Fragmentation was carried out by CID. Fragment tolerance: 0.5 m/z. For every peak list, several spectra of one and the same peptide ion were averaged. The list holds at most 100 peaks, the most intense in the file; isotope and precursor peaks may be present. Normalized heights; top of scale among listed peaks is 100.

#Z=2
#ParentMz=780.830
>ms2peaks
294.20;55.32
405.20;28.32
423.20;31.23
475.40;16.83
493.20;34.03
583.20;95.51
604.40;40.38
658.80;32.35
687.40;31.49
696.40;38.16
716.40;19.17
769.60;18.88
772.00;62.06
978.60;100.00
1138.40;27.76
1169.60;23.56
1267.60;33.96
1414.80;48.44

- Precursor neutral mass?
  1559.645 Da [(m/z − 1.00728) × 2].

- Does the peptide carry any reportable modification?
  Yes, it is modified: acetylation on the N-terminus and carbamidomethylation on C9.

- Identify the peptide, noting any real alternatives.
  (ac)-SDFTEDQIC(cam)EFK (prob. 99%)

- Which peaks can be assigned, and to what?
  y2 294.20
y3-H2O 405.20
y3 423.20
b4-H2O 475.40
b4 493.20
y4 583.20
b5-H2O 604.40
y10++ 658.80
y5 696.40
y11++ 716.40
p-H2O++ 772.00
b8 978.60
b9 1138.40
y9 1169.60
b10 1267.60
b11 1414.80

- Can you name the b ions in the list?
  b4, b8, b9, b10 and b11.

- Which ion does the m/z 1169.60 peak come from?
  m/z 1169.60 is due to y9, that is, the last 9 residues (TEDQICEFK), charge 1+.

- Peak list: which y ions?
  y2, y3, y4, y5, y9, y10 and y11.

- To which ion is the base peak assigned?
  Identity of m/z 978.60: b8 - the first 8 residues (SDFTEDQI), charge 1+.